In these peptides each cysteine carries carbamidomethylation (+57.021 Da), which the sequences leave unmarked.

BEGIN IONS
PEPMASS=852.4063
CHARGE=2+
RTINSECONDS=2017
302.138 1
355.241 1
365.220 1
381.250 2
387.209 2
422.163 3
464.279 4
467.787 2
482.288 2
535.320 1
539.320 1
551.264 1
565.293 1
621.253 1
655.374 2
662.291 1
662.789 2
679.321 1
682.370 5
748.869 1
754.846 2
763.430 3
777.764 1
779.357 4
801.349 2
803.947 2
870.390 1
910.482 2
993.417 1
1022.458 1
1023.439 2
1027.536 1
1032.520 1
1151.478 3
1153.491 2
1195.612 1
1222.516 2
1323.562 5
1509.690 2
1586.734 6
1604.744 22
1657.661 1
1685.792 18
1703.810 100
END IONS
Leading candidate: VPALTAEVEDEKCDK
Certainty: 99%
Molecular formula: C71H118N18O28S
Calculated monoisotopic mass: 1702.8084 Da
Mass error: -6.1 ppm
Matched intensity: 74%
Backbone bonds with an ion: 9 of 14
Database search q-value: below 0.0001
Source protein: Granulin b (grnb, A0A8C9X789)
Neutral mass: 1702.798 Da
Identified fragments: 422.163 y3 +CDK, 679.321 y5 +EK, 1022.458 y8 +VED, 1151.478 y9 +E, 1222.516 y10 +A, 1323.562 y11 +T, 662.291 y11^2, 1604.744 y14 +PAL, 381.250 b4, 482.288 b5 +T, 682.370 b7 +AE, 910.482 b9 +VE, 779.357 b14^2, 1586.734 y14-18, 464.279 b5-18, 535.320 b6-18, 763.430 b8-18, 1703.810 prec

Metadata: For digestion, trypsin was used. The spectra were recorded on timsTOF Pro.